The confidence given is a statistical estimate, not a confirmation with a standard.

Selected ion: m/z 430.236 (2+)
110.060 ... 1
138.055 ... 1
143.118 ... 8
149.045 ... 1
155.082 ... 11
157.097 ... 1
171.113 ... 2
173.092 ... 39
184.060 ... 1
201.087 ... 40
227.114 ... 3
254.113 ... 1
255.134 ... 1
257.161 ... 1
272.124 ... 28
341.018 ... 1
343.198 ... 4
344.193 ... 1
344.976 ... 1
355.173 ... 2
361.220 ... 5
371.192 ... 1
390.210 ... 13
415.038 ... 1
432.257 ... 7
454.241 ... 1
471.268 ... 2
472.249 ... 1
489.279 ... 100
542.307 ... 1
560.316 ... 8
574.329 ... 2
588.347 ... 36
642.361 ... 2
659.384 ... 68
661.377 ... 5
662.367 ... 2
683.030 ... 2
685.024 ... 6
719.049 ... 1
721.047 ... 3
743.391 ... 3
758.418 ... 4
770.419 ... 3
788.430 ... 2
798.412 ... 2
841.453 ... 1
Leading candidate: AEAVGASRV
ID confidence: 99%
Next best: none
Theoretical neutral mass: 858.4559 Da
Matched intensity: 81%
Backbone bonds with an ion: 6 of 8
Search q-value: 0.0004
Protein match: Protein PRRC2B (PRRC2B, Q5JSZ5)
Location: 436-444
Protein's organism: Homo sapiens
Residues whose order the peaks leave open: S7-V9
Matched peaks:
- 489.279: y5
- 659.384: y7
- 201.087: b2
- 173.092: a2
- 588.347: y6
- 272.124: b3
- 143.118: int(AV-CO)
- 432.257: y4
- 361.220: y3
- 343.198: a4
- 770.419: y8-H2O
- 171.113: int(AV)
- 788.430: y8
- 471.268: y5-H2O
- 642.361: y7-NH3
- 344.193: y3-NH3
- 157.097: int(VG)
- 472.249: y5-NH3
- 257.161: y2-NH3
- 371.192: b4
- 254.113: b3-H2O

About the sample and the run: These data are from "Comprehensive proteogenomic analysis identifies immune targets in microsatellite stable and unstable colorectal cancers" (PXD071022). Origin (species): Homo sapiens. Sample details: material: primary tumor tissue (large intestine); clinical group: mucinous adenocarcinoma; extract: HLA class I peptides (W6/32 immunoprecipitation). No protease was used to prepare these peptides. The measurements were made on Orbitrap Ascend.